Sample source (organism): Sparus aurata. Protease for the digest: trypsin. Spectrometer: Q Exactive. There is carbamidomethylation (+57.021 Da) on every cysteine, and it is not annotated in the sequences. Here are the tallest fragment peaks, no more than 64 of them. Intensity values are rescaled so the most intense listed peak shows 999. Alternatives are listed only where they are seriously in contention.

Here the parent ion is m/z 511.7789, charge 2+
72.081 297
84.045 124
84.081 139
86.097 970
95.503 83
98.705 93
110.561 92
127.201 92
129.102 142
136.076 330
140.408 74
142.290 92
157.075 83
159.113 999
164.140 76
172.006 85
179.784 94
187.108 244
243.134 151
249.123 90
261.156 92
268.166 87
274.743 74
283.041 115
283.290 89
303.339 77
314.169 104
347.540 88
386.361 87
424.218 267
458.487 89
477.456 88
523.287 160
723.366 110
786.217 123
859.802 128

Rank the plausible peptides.
SVIEAVYNK, 99%

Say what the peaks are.
immonium V 72.081, immonium E-18 84.045, immonium K-17 84.081, immonium L/I 86.097, y1-18 129.102, immonium Y 136.076, a2 159.113, b2 187.108, internal-IE 243.134, y2 261.156, internal-IEA 314.169, y3 424.218, y4 523.287, y6 723.366